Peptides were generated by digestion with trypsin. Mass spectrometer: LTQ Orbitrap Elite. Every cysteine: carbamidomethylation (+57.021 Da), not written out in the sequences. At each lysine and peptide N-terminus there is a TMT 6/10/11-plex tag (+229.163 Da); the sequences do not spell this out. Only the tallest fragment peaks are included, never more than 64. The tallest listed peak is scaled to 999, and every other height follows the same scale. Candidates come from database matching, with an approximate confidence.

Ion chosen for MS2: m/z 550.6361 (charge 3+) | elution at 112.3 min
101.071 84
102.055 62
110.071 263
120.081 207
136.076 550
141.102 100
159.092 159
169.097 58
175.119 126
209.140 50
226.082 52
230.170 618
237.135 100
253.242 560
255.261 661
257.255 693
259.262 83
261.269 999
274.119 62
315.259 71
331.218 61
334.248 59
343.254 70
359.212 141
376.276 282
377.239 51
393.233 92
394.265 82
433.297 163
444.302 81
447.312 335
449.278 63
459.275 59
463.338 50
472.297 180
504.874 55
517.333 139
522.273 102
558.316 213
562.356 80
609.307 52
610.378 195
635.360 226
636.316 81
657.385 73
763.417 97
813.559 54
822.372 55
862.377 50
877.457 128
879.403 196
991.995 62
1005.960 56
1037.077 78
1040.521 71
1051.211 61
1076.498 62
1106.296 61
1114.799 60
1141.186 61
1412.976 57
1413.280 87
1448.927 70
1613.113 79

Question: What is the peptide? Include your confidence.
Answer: ELYQNYYAK (confidence 99%)

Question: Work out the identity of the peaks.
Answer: imm. Q = 101.071, imm. E = 102.055, imm. Y = 136.076, intact tag = 230.170, a1 = 331.218, b1 = 359.212, y1 = 376.276, a2 = 444.302, y2 = 447.312, b2 = 472.297, y3 = 610.378, b3 = 635.360, b4 = 763.417, b5 = 877.457, b6 = 1040.521

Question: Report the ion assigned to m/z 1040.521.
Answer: The signal at m/z 1040.521 is annotated b6: the first 6 residues (ELYQNY), charge 1+.